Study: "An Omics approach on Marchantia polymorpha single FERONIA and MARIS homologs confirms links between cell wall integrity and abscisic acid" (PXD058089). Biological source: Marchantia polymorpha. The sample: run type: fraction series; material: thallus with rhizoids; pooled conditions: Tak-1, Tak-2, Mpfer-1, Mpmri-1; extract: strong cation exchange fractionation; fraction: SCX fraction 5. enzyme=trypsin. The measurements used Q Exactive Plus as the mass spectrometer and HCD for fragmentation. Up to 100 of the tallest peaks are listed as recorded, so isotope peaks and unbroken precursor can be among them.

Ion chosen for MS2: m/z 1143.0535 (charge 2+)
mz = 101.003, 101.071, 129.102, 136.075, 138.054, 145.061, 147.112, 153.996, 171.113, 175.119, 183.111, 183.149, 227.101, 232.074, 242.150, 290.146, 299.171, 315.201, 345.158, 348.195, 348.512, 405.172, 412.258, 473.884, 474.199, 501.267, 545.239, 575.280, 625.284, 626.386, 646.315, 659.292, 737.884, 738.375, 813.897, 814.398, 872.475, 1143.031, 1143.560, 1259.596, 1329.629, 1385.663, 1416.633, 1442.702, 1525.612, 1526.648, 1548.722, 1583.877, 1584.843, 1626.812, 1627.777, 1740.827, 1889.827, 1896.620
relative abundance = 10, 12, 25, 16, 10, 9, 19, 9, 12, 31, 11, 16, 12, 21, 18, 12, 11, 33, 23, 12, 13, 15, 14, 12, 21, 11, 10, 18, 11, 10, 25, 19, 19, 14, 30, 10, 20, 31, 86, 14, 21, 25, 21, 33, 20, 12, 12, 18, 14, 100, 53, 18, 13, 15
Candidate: AC[+57.0215]LEANPSGPEATDILAGLDDR
Conf.: 90%
Mods: carbamidomethylation on C2
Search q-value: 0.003
Neutral mass: 2284.092 Da
Stretches of unproven order: A1-C2, P7-S8, P10-D14, G18-L19
Fragment assignments: [(175.119, "y1"), (290.146, "y2"), (405.172, "y3"), (575.280, "y5"), (646.315, "y6"), (872.475, "y8"), (1385.663, "y13"), (1442.702, "y14"), (1626.812, "y16"), (813.897, "y16++"), (1740.827, "y17"), (232.074, "b2"), (345.158, "b3"), (474.199, "b4"), (545.239, "b5"), (659.292, "b6"), (1526.648, "b15"), (1143.031, "parent++"), (145.061, "int(SG)"), (171.113, "int(GL)"), (227.101, "int(PE)"), (242.150, "int(LAG)"), (814.398, "y16++ iso1")]